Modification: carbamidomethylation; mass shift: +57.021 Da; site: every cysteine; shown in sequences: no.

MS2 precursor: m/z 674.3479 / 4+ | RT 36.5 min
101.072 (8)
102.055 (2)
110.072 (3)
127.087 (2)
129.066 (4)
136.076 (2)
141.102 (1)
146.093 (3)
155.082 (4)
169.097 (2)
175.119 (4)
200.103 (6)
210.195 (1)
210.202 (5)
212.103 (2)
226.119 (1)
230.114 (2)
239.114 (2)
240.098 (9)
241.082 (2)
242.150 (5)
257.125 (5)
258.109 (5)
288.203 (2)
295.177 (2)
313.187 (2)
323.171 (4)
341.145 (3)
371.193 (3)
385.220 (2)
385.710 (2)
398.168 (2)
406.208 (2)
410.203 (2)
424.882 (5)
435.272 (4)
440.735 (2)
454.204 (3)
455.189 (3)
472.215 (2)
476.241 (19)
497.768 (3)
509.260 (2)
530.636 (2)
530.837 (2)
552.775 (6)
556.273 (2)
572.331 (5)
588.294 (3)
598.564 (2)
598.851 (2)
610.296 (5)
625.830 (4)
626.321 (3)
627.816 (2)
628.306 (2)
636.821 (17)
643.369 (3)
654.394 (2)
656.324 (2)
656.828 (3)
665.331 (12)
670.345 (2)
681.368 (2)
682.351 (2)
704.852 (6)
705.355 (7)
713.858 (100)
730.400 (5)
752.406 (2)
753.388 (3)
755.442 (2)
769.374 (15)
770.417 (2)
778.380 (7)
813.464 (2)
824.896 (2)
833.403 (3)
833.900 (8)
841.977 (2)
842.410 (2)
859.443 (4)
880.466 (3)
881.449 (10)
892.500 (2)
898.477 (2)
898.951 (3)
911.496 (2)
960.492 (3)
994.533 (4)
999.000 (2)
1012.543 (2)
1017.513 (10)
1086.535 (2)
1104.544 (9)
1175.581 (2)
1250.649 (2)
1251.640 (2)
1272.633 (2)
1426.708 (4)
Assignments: y14++ (713.858); y14+++ (476.241); y12++ (636.821); y15-H2O++ (769.374); y13++ (665.331); y9 (1017.513); QE-H2O internal (240.098); y10 (1104.544); y16-NH3++ (833.900); imm Q (101.072); y14-H2O++ isotope (705.355); y15++ (778.380); AQ internal (200.103); y14-H2O++ (704.852); y10++ (552.775); y6 (730.400); y4 (572.331); QE internal (258.109); y12+++ (424.882); QL internal (242.150); y1 (175.119); y14 (1426.708); PG internal (155.082); y7 (859.443); y3 (435.272); PGPA internal (323.171); y17++ (898.951); y8 (960.492); imm H (110.072); y16-H2O++ (833.403); LQE internal (371.193); y5 (643.369); y11++ (588.294); y13-H2O++ isotope (656.828); y12-NH3++ (628.306); y12-H2O++ (627.816); b24-H2O++ (1251.640); y12 (1272.633); y11 (1175.581); y16++ (842.410); y2 (288.203); PGPAS internal (410.203); PG-CO internal (127.087); y13-H2O++ (656.324); PA internal (169.097); y9++ (509.260); imm E (102.055); y10-H2O (1086.535); AQL internal (313.187); QE-CO internal (230.114); PA-CO internal (141.102); GPA internal (226.119)
Top hit: VESRVKAQLQEPGPASGTESAHFLR
Match probability: 0.90
PTMs: none | Chemical formula: C116H188N36O38 | Precursor mass error: -9.7 ppm | Matched intensity: 74% | From protein: Enkurin domain-containing protein 1 (ENKD1, Q9H0I2) | Position in protein: 142-166 | Residues the ladder does not order: V1-Q8

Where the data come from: organism=Homo sapiens. Experimental condition: strain: U2OS; material: cells; method: Q Exactive HF; fraction: F4. The proteins underwent trypsin digestion. The fragments were produced by HCD.